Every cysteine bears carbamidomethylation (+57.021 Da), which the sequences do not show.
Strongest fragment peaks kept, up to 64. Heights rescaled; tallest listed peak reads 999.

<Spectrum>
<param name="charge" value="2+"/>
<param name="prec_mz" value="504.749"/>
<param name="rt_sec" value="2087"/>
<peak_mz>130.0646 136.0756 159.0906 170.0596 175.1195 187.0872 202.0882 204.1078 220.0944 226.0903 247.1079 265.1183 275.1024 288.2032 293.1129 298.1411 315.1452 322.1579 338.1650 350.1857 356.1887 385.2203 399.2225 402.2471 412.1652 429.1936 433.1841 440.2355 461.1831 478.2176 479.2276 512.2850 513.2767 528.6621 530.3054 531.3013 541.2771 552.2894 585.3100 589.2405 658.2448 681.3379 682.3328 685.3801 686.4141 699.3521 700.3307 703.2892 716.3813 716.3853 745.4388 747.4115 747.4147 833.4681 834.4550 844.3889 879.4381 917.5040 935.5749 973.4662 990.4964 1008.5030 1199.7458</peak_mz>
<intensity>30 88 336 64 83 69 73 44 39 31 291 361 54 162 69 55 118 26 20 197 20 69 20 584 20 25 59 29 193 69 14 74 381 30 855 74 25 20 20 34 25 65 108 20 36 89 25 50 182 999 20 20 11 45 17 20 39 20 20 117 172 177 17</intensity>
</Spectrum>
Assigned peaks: 136.08 (imm(Y)), 159.09 (imm(W)), 175.12 (y1), 265.12 (a2), 275.10 (b2-H2O), 288.20 (y2), 293.11 (b2), 315.15 (WQ internal), 350.19 (y5-NH3++), 385.22 (y3-NH3), 402.25 (y3), 461.18 (b3-H2O), 513.28 (y4-NH3), 530.31 (y4), 589.24 (b4-H2O), 699.35 (y5-NH3), 703.29 (b5-H2O), 716.39 (y5)
Proposed peptides:
1. EYWQNLR, 0.99
Modifications: none | Formula: C46H65N13O13 | Bond coverage: 5 of 6 | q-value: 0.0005 | From protein: Betaine--homocysteine S-methyltransferase 1 (Bhmt, O35490) | Residues: 350-356 | Measured neutral mass: 1007.483 Da

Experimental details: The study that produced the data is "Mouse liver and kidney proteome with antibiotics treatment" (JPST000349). The specimen is from Mus musculus. Experimental condition: material: liver. Proteins were proteolysed with trypsin. What were the spectra measured on? TripleTOF 5600.